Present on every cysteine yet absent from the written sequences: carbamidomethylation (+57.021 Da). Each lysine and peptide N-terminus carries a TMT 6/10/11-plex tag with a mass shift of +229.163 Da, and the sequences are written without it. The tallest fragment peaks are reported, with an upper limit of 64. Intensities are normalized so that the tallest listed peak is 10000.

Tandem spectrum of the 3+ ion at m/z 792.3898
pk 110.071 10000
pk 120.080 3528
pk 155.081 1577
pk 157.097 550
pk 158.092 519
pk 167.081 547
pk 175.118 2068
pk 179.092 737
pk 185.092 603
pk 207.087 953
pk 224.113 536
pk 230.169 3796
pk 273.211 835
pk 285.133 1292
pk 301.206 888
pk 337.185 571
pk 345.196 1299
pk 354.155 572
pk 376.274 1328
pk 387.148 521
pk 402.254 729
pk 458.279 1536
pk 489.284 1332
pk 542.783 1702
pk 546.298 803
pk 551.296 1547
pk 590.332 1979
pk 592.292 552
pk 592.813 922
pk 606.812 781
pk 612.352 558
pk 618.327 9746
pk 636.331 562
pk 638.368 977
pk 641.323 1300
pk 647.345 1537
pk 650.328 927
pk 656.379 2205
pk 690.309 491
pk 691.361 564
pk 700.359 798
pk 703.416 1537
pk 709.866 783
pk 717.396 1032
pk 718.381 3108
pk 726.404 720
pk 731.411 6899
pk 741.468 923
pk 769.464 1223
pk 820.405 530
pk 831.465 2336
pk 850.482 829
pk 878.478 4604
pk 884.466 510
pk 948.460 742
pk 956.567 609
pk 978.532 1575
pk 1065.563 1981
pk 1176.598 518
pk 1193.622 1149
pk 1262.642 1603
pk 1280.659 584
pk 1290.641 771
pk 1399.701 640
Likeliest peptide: ATSEIFHS[Phospho]QSFLATGSNLR
Est. probability: 0.99
PTMs: phosphorylation on S8 | Chemical formula: C98[13C]4H161N27[15N]O35P | Calculated mass: 2374.1521 Da | Cleavages seen: 14 of 18 | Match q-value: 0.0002 | Stretches of unproven order: H7-S8, G15-L18
Fragment annotation: 110.071 (imm. H) | 120.080 (imm. F) | 158.092 (y(1)-NH3) | 175.118 (y(1)) | 230.169 (cleaved tag) | 273.211 (a(1)) | 285.133 (internal FH) | 301.206 (b(1)) | 402.254 (b(2)) | 489.284 (b(3)) | 542.783 (b(8)-H3PO4++) | 546.298 (y(5)) | 590.332 (a(4)) | 606.812 (b(9)-H3PO4++) | 618.327 (b(4)) | 647.345 (y(6)) | 650.328 (b(10)-H3PO4++) | 690.309 (b(10)-H2O++) | 700.359 (y(13)-H3PO4++) | 703.416 (a(5)) | 718.381 (y(7)) | 731.411 (b(5)) | 831.465 (y(8)) | 850.482 (a(6)) | 878.478 (b(6)) | 978.532 (y(9)) | 1065.563 (y(10)) | 1176.598 (y(11)-NH3) | 1193.622 (y(11)) | 1262.642 (y(12)-H3PO4) | 1399.701 (y(13)-H3PO4)

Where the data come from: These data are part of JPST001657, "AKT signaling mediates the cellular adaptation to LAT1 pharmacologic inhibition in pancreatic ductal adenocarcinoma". Sampled organism(s): Homo sapiens. The protease used was trypsin. Spectra from Q Exactive.